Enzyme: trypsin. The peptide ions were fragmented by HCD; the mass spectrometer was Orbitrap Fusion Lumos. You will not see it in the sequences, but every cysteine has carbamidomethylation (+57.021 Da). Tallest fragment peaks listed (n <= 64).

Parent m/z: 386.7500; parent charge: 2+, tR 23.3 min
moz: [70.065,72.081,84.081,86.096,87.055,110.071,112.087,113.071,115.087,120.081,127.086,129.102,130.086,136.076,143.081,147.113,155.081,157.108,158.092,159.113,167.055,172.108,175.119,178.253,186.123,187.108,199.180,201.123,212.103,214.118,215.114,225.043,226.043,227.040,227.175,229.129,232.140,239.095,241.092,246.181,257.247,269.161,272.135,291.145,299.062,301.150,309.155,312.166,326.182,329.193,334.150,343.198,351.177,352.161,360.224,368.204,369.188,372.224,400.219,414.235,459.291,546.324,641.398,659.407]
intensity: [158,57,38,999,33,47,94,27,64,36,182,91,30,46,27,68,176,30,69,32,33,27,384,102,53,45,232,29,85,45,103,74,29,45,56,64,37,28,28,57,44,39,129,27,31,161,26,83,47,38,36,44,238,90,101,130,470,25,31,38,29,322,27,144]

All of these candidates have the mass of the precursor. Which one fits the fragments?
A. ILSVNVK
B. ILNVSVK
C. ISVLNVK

Answer: A

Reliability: near certain
Peak labels: 147.113 [y(1)], 246.181 [y(2)], 360.224 [y(3)], 459.291 [y(4)], 546.324 [y(5)], 659.407 [y(6)], 227.175 [b(2)], 129.102 [y(1)-H2O], 130.086 [y(1)-NH3], 343.198 [y(3)-NH3], 641.398 [y(6)-H2O], 199.180 [a(2)], 301.150 [SVN internal], 400.219 [SVNV internal], 414.235 [LSVN internal], 72.081 [V immonium], 84.081 [K-NH3 immonium], 86.096 [L/I immonium], 87.055 [N immonium]